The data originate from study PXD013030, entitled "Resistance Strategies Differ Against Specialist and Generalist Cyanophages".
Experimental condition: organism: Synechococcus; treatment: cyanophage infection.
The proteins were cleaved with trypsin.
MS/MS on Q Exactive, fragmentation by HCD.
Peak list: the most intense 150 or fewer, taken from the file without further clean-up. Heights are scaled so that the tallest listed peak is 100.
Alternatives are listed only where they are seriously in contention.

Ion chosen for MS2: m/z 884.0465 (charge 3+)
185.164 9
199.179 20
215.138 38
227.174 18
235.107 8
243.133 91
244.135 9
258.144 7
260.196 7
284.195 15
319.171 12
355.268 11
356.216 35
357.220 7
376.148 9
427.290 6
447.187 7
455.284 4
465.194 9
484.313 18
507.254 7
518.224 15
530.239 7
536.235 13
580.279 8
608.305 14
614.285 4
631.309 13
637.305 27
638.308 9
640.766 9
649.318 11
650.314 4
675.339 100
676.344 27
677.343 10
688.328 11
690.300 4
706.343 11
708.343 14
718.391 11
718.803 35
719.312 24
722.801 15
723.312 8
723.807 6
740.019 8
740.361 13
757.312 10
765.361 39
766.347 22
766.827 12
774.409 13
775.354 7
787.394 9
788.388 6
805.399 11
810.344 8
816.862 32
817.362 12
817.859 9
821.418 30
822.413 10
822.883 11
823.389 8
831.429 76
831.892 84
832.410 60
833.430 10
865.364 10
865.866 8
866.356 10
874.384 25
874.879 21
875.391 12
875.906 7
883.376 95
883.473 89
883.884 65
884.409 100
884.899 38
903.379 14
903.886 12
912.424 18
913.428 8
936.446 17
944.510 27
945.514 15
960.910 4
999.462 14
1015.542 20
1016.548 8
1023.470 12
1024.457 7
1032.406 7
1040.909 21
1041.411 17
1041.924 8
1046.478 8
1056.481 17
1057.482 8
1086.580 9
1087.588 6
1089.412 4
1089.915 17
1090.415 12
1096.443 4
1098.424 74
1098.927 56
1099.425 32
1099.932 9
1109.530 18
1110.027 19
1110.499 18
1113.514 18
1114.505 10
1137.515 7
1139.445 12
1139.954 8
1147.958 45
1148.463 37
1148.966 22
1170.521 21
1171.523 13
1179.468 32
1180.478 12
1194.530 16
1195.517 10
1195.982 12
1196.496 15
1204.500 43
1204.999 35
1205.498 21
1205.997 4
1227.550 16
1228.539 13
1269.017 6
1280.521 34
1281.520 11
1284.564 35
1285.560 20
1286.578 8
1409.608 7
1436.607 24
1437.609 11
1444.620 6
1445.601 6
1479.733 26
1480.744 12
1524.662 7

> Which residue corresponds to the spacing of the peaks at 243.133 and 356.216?
Taking the difference yields 113.083, in agreement with leucine or isoleucine (L/I), residue mass 113.084.

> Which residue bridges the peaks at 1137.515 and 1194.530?
They sit 57.015 apart, and that matches glycine (G) (residue mass 57.021).

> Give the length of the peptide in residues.
Number of residues: 25.

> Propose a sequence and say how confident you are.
{"LELVDC[+57.0215]DGSHDSQGNSDGGVTC[+57.0215]SIK": "99%"}

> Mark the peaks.
y2 260.196 | y4 507.254 | y5 608.305 | y8 821.418 | y9 936.446 | y10 1023.470 | y11 1137.515 | y12 1194.530 | y14 1409.608 | y15 1524.662 | y18++ 903.379 | y19++ 960.910 | y20++ 1040.909 | y21++ 1098.424 | y22++ 1147.958 | y23++ 1204.500 | y24++ 1269.017 | b2 243.133 | b3 356.216 | b4 455.284 | b14++ 757.312 | b23++ 1195.982 | y17-NH3++ 866.356 | y20-NH3++ 1032.406 | y21-H2O++ 1089.412 | y21-NH3++ 1089.915 | y22-NH3++ 1139.445 | y23-H2O++ 1195.517 | a2 215.138 | a4 427.290 | internal GVT 258.144 | b2 iso1 244.135 | b3 iso1 357.220 | y18++ iso1 903.886 | y20++ iso1 1041.411 | y21-NH3++ iso1 1090.415 | y21++ iso1 1098.927 | y21++ iso2 1099.425 | y21++ iso3 1099.932 | y22-NH3++ iso1 1139.954 | y22++ iso1 1148.463 | y22++ iso2 1148.966 | y23++ iso1 1204.999 | y23++ iso2 1205.498 | y23++ iso3 1205.997

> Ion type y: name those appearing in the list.
y2, y4, y5, y8, y9, y10, y11, y12, y14, y15, y18, y19, y20, y21, y22, y23 and y24.